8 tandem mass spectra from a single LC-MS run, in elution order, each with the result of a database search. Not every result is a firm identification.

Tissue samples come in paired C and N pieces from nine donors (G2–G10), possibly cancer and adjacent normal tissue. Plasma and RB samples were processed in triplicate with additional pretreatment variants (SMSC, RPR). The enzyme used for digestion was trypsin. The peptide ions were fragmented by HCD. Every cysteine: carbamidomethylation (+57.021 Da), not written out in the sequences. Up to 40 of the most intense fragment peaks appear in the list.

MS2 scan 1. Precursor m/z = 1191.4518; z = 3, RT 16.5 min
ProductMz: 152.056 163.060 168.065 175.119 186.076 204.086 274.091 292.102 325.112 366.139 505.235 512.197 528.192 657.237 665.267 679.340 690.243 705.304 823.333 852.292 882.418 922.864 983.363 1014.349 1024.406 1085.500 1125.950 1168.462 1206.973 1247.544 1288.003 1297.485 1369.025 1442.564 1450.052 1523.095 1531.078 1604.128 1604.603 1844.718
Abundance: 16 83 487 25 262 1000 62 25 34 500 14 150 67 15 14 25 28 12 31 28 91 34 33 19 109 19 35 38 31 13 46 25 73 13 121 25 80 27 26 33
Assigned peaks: [(175.119, "y1+ +R"), (505.235, "y4+ +TND"), (665.267, "y5+ +C"), (823.333, "y7+ +GT"), (983.363, "y8+ +C"), (1297.485, "y11+ +EGQ"), (168.065, "HexNAc-2H2O oxonium"), (186.076, "HexNAc-H2O oxonium"), (204.086, "HexNAc oxonium"), (366.139, "HexHexNAc oxonium"), (512.197, "HexHexNAcFuc oxonium"), (528.192, "Hex2HexNAc oxonium"), (922.864, "Y0++"), (1024.406, "Y1++"), (1125.950, "Y2++"), (1206.973, "Y3++"), (1288.003, "Y4++"), (1369.025, "Y5++"), (1844.718, "Y0+")]
Peptide call: FANNTEGQCGTCTNDR plus an N-glycan near 1728 Da; its composition is open
Chance of being right: 0.90

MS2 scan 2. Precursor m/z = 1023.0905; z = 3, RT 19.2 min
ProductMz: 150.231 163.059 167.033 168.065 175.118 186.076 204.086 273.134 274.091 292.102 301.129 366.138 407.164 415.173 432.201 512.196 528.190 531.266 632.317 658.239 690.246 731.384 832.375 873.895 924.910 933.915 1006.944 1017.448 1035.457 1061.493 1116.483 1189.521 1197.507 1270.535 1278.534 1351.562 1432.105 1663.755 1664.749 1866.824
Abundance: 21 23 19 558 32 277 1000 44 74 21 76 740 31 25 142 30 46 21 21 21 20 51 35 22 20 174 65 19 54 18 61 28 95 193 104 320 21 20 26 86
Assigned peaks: [(175.118, "y1+ +R"), (432.201, "y3+ +PC"), (531.266, "y4+ +V"), (632.317, "y5+ +T"), (731.384, "y6+ +V"), (1061.493, "y9+ +SQD"), (301.129, "b2+ +HY"), (415.173, "y3-NH3+"), (273.134, "a2+"), (168.065, "HexNAc-2H2O oxonium"), (186.076, "HexNAc-H2O oxonium"), (204.086, "HexNAc oxonium"), (366.138, "HexHexNAc oxonium"), (512.196, "HexHexNAcFuc oxonium"), (528.190, "Hex2HexNAc oxonium"), (832.375, "Y0++"), (933.915, "Y1++"), (1006.944, "Y1+Fuc++"), (1035.457, "Y2++"), (1116.483, "Y3++"), (1197.507, "Y4++"), (1278.534, "Y5++"), (1663.755, "Y0+"), (1866.824, "Y1+"), (1664.749, "Y0+ isotope")]
Peptide call: HYTNSSQDVTVPCR with an N-glycan of about 1404 Da, composition not settled
Chance of being right: 0.90

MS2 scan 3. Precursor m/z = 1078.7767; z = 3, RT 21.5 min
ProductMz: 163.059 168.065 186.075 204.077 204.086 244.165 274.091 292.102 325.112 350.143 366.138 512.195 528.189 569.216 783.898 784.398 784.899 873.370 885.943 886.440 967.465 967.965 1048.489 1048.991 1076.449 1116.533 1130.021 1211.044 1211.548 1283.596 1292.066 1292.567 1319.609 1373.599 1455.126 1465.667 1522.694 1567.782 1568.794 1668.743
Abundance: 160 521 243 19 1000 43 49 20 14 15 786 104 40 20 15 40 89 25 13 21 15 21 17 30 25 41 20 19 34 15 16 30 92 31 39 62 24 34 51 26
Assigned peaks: no ion series assigned
Peptide call: none found

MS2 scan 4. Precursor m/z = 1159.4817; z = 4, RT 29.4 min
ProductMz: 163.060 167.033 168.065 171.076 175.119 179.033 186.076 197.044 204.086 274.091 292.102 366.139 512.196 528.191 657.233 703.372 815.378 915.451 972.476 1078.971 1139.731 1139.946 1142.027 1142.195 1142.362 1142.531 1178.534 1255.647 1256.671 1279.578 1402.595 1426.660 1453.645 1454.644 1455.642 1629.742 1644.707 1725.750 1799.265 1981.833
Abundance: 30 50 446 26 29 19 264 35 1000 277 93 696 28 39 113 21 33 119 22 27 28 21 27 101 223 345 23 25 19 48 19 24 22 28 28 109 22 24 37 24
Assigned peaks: no ion series assigned
Peptide call: unknown

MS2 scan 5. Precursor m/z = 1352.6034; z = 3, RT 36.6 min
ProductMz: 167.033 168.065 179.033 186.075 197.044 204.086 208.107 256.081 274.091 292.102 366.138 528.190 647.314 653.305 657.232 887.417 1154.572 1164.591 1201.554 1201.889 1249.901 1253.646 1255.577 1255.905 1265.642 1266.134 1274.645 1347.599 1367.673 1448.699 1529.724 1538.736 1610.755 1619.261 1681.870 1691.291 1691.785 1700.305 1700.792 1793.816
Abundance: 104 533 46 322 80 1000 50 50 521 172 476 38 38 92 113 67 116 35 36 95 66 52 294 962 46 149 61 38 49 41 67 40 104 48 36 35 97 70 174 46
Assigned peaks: [(653.305, "y5+"), (887.417, "y7+ +PH"), (1154.572, "y10+ +GPL"), (1253.646, "y11+ +V"), (1681.870, "y15+"), (208.107, "b2-H2O+"), (647.314, "b6-NH3+"), (168.065, "HexNAc-2H2O oxonium"), (186.075, "HexNAc-H2O oxonium"), (204.086, "HexNAc oxonium"), (274.091, "NeuAc-H2O oxonium"), (292.102, "NeuAc oxonium"), (366.138, "HexHexNAc oxonium"), (528.190, "Hex2HexNAc oxonium"), (657.232, "HexHexNAcNeuAc oxonium"), (1274.645, "Y1++"), (1619.261, "Y5++")]
Peptide call: QPQPNVSELVVGPLPHPSYMR carrying about 1711 Da of N-glycan of unsettled composition
Chance of being right: 0.90

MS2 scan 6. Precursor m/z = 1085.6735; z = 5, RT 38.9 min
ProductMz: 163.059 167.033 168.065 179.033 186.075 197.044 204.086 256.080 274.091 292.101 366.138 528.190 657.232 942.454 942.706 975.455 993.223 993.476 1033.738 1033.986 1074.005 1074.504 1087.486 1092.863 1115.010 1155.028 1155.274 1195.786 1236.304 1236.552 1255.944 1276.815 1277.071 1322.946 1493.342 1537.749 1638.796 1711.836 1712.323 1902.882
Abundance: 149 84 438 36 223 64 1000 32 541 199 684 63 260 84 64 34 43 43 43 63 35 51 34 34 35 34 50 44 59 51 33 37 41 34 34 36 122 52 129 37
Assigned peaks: no ion series assigned
Peptide call: not identified

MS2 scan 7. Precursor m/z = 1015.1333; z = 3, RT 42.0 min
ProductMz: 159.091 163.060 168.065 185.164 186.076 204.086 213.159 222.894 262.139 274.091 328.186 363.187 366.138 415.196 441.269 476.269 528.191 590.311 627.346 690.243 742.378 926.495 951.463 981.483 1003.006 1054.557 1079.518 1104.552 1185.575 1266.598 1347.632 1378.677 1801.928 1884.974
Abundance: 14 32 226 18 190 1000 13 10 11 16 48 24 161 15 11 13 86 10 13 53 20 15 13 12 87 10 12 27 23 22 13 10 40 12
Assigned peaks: [(262.139, "y2+ +DK"), (363.187, "y3+ +T"), (476.269, "y4+ +L"), (590.311, "y5+ +N"), (213.159, "b2+ +VI"), (328.186, "b3+ +D"), (441.269, "b4+ +L"), (627.346, "b5+ +W"), (742.378, "b6+ +D"), (926.495, "b8+ +LA"), (1054.557, "b9+ +Q"), (185.164, "a2+"), (168.065, "HexNAc-2H2O oxonium"), (186.076, "HexNAc-H2O oxonium"), (204.086, "HexNAc oxonium"), (366.138, "HexHexNAc oxonium"), (528.191, "Hex2HexNAc oxonium"), (1003.006, "Y1++"), (1104.552, "Y2++"), (1185.575, "Y3++"), (1266.598, "Y4++"), (1347.632, "Y5++"), (1801.928, "Y0+"), (415.196, "int(DLW)"), (159.091, "immonium W")]
Peptide call: VIDLWDLAQSANLTDK with an N-glycan of about 1241 Da, composition not settled
Chance of being right: 0.90

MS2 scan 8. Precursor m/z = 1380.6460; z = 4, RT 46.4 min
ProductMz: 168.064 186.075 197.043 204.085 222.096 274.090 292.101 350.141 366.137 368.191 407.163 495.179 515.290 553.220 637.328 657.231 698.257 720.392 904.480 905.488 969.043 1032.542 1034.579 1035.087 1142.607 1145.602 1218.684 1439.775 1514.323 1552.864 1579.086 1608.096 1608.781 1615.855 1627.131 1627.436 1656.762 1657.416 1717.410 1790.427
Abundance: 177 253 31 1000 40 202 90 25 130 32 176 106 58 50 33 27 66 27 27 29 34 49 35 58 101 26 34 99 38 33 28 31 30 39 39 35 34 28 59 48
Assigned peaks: no ion series assigned
Peptide call: unassigned